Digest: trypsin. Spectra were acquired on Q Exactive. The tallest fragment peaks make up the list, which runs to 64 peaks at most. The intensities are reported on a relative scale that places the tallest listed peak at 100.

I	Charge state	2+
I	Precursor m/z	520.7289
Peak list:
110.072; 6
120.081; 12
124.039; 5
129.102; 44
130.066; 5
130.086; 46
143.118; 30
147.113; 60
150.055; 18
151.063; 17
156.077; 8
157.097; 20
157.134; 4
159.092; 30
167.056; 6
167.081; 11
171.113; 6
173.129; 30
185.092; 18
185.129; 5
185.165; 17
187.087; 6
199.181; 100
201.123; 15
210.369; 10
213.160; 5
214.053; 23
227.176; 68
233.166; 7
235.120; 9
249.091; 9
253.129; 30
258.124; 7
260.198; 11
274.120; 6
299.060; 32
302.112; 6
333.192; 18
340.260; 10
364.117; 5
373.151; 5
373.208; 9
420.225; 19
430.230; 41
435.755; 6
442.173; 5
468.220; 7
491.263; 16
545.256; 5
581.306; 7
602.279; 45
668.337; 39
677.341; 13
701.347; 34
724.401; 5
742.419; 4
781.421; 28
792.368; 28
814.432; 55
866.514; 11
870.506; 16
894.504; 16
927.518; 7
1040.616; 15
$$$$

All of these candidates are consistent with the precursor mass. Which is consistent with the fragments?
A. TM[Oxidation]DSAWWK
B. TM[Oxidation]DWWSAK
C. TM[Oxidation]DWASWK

C. Totals of matched b and y ions: 6 for A, 6 for B and 8 for C.

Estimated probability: 99%
Labelled peaks: y1-H2O at 129.10; y1-NH3 at 130.09; y1 at 147.11; imm(W) at 159.09; b2-CH4SO at 185.09; b2 at 249.09; y2 at 333.19; b3 at 364.12; int(DWA) at 373.15; y3 at 420.23; y4 at 491.26; y5 at 677.34; y6 at 792.37